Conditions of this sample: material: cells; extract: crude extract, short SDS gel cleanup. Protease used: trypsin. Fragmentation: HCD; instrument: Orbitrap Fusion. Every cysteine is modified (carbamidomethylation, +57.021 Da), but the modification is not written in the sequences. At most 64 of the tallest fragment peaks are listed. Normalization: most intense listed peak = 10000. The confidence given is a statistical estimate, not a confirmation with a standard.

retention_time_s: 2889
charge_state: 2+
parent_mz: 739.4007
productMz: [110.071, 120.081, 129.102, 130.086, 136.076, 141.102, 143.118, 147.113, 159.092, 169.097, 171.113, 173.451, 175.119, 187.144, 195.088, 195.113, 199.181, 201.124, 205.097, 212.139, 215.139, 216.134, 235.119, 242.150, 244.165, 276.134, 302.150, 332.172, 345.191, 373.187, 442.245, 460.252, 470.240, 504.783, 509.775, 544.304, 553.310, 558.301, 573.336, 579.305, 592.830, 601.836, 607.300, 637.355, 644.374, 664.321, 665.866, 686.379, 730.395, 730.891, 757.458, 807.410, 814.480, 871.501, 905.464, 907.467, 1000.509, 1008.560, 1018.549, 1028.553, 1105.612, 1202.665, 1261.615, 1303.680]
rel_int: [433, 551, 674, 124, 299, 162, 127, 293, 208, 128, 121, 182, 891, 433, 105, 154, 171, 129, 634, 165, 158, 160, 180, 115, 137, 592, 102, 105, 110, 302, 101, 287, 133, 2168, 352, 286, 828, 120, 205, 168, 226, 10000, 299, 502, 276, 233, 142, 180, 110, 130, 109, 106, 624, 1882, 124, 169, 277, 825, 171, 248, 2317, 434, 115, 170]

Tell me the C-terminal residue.
R, arginine.

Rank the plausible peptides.
FGAPPHGGLAIGLDR
How sure: firm, 99%

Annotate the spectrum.
imm(H) at 110.071; imm(F) at 120.081; internal AP-CO at 141.102; internal GL-CO at 143.118; internal AP at 169.097; internal GL at 171.113; y1 at 175.119; internal HG at 195.088; internal PP at 195.113; b2 at 205.097; internal PH at 235.119; internal GLA at 242.150; b3 at 276.134; internal PPH at 332.172; a4 at 345.191; b4 at 373.187; y4-H2O at 442.245; y4 at 460.252; b5 at 470.240; y10++ at 504.783; b11++ at 509.775; y11-H2O++ at 544.304; y11++ at 553.310; y5 at 573.336; a6 at 579.305; y12-H2O++ at 592.830; y12++ at 601.836; b6 at 607.300; y13++ at 637.355; y6 at 644.374; b7 at 664.321; y14++ at 665.866; prec-H2O++ at 730.395; prec-NH3++ at 730.891; y7 at 757.458; y8 at 814.480; y9 at 871.501; b10 at 905.464; y10 at 1008.560; b11 at 1018.549; y11 at 1105.612; y12 at 1202.665; b14 at 1303.680

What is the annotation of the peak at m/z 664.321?
What appears at m/z 664.321 is b7, namely the first 7 residues (FGAPPHG), charge 1+.

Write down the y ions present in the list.
y1, y4, y5, y6, y7, y8, y9, y10, y11, y12, y13 and y14.